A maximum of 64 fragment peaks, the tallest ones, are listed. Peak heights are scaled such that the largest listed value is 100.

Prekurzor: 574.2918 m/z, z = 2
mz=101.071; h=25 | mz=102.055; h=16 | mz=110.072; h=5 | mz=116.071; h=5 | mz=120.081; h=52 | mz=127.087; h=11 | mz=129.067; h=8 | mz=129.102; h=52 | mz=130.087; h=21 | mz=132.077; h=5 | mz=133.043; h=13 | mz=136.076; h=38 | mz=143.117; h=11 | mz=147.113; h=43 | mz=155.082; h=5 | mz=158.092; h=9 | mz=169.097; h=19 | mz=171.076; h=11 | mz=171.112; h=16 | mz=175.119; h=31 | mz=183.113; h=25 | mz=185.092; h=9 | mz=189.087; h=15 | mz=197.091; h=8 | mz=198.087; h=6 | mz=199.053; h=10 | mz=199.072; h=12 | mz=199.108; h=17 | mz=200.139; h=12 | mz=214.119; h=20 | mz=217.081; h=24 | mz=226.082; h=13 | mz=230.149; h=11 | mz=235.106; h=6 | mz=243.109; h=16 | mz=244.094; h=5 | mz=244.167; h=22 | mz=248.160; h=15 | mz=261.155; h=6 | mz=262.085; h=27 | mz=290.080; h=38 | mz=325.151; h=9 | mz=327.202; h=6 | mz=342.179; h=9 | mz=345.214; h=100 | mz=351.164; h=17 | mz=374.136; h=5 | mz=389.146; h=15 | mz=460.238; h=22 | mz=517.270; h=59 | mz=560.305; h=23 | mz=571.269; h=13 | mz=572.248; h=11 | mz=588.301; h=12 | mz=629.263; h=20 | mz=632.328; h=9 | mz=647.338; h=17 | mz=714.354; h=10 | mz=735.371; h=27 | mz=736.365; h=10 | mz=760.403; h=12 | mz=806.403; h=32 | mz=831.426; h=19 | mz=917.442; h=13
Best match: VNQAFQDPTK
Conf.: 0.99
Modified residues: none
Formula: C50H78N14O17
Monoisotopic mass: 1146.5669 Da
Precursor mass error: +1.8 ppm
Bond coverage: 8 of 9
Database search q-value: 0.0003
Precursor neutral mass: 1146.569 Da
Labelled peaks:
* 101.071 = immonium Q
* 120.081 = immonium F
* 129.102 = y1-H2O
* 130.087 = y1-NH3
* 147.113 = y1
* 197.091 = b2-NH3
* 214.119 = b2
* 230.149 = y2-H2O
* 248.160 = y2
* 325.151 = b3-NH3
* 327.202 = y3-H2O
* 342.179 = b3
* 345.214 = y3
* 460.238 = y4
* 571.269 = y5-NH3
* 588.301 = y5
* 735.371 = y6
* 806.403 = y7
* 917.442 = y8-NH3

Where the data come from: This sample is of Phaeodactylum tricornutum origin. Conditions of this sample: strain: Pt1 CCMP2561; material: cells; time: 7 days. Peptides were produced with trypsin as the protease. Spectra from Q Exactive HF, fragmentation method HCD.